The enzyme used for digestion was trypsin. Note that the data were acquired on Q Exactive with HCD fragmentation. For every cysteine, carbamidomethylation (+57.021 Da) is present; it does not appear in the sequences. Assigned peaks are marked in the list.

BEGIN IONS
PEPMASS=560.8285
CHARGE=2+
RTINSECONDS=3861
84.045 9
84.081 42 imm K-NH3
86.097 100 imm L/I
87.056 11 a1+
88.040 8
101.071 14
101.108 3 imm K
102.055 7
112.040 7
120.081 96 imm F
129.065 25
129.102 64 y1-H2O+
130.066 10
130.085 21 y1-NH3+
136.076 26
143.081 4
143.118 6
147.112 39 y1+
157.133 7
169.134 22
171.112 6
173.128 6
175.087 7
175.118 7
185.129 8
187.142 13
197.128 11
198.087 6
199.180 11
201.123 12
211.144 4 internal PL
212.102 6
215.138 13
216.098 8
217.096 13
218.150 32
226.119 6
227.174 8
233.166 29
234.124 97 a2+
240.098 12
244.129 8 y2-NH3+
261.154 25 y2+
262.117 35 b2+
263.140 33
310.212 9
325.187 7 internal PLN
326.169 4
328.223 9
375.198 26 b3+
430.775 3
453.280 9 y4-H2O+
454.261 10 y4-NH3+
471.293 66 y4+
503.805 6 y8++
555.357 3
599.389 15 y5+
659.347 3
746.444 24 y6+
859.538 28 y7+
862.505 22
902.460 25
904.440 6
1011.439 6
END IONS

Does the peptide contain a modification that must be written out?
No, there is none to report.

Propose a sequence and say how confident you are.
- NFLFKPLNK	99%

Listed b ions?
b2 and b3.

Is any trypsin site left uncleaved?
None were missed.

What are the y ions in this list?
y1, y2, y4, y5, y6, y7 and y8.

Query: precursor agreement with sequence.
The deviation from the calculated m/z of 560.8293 is -1.4 ppm.